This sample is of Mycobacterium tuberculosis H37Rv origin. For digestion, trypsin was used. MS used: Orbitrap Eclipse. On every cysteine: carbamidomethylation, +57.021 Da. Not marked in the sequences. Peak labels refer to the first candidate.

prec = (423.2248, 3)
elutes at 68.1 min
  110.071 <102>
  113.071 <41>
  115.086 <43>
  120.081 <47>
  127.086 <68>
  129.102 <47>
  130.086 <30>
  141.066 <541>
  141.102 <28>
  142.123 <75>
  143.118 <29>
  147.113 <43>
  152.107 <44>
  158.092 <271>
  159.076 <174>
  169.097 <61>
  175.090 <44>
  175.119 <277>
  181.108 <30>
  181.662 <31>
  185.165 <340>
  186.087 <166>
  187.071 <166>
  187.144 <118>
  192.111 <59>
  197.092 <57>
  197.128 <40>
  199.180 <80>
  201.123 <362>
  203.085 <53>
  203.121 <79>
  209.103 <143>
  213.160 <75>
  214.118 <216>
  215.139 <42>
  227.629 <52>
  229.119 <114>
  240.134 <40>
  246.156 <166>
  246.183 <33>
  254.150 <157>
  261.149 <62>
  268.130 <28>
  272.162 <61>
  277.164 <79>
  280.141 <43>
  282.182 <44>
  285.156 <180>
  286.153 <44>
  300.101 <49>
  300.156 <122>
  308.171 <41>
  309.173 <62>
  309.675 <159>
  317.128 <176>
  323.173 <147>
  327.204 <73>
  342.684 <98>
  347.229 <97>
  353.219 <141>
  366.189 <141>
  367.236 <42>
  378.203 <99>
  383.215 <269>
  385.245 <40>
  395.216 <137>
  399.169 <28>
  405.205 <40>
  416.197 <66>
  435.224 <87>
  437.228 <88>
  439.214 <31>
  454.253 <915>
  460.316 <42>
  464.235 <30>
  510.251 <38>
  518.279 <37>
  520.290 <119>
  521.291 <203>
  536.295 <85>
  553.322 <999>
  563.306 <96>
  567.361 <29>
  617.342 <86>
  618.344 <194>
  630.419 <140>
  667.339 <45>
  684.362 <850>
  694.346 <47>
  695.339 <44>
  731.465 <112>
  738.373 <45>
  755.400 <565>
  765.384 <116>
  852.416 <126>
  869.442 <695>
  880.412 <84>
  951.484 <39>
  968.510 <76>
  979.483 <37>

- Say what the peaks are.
  175.119 y1 +R; 246.156 y2 +A; 383.215 y3 +H; 192.111 y3^2+; 454.253 y4 +A; 227.629 y4^2+; 553.322 y5 +V; 277.164 y5^2+; 684.362 y6 +M; 342.684 y6^2+; 755.400 y7 +A; 378.203 y7^2+; 869.442 y8 +N; 435.224 y8^2+; 968.510 y9 +V; 187.071 b2 +AD; 300.156 b3 +L; 158.092 y1-17; 366.189 y3-17; 437.228 y4-17; 536.295 y5-17; 667.339 y6-17; 738.373 y7-17; 852.416 y8-17; 951.484 y9-17; 159.076 a2; 272.162 a3; 175.090 internal AM-28; 181.108 internal AH-28; 185.165 internal LV-28; 186.087 internal NA; 201.123 internal DL-28; 203.085 internal AM; 209.103 internal AH; 213.160 internal LV; 214.118 internal VN; 229.119 internal DL; 280.141 internal AHA; 285.156 internal VNA; 308.171 internal VAH; 317.128 internal NAM; 327.204 internal LVN; 416.197 internal VNAM; 439.214 internal MVAH; 110.071 H immonium

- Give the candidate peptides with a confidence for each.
  ADLVNAMVAHAR (99%)

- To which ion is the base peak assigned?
  The ion y5 accounts for m/z 553.322: the last 5 residues (VAHAR), charge 1+.

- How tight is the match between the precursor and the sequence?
  Theory gives m/z 423.2240; the error is then +1.8 ppm.

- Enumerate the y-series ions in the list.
  y1, y2, y3, y4, y5, y6, y7, y8 and y9.

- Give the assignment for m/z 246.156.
  mz=246.156; ion=y2; description=the last 2 residues (AR), charge 1+